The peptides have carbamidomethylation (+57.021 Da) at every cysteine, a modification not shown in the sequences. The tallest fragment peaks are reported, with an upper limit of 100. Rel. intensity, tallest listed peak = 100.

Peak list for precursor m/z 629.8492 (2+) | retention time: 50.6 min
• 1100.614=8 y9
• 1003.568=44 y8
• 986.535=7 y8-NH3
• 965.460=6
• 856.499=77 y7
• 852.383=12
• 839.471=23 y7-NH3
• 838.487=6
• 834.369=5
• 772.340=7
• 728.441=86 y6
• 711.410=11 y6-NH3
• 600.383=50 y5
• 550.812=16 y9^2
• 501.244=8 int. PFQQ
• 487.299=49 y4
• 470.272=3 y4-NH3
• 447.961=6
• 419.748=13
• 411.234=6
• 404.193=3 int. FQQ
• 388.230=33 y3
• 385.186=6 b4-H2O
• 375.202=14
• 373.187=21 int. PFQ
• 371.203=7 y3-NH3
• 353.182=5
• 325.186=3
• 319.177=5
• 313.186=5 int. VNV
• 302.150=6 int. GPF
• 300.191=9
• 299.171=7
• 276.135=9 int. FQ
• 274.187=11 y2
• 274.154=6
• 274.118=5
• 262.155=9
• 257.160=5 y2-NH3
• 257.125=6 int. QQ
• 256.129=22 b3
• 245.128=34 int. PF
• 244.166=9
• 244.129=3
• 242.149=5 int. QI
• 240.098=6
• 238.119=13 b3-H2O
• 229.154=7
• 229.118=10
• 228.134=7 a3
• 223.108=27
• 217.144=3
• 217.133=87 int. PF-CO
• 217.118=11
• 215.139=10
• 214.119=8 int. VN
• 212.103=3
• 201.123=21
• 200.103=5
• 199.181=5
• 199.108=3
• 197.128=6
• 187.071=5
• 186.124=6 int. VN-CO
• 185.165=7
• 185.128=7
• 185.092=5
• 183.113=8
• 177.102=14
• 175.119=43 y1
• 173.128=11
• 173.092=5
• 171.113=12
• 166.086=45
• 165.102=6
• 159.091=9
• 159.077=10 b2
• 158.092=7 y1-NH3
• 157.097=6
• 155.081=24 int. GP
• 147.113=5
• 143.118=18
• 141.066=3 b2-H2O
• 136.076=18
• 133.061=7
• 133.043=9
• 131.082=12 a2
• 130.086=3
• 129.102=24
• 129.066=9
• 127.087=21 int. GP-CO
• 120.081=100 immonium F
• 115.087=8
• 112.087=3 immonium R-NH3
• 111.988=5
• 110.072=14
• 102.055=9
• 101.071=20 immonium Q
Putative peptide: TGPFQQIVNVR
Match probability: 0.99
Mods: none; Elemental formula: C56H91N17O16; Theoretical neutral mass: 1257.6830 Da; Matched intensity: 64%; Bond coverage: 9 of 10; Observed mass: 1257.684 Da; Residues whose order the peaks leave open: T1-G2

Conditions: The sample analysed here came from Synechococcus elongatus PCC 7942 = FACHB-805. Sample conditions: strain: PCC 7942; material: isolated thylakoid membranes; genotype: wild type; medium: BG11; treatment: growth light (40 µmol photons m-2 s-1); time: 14 days. The proteins had been digested by trypsin. Acquisition instrument: Q Exactive.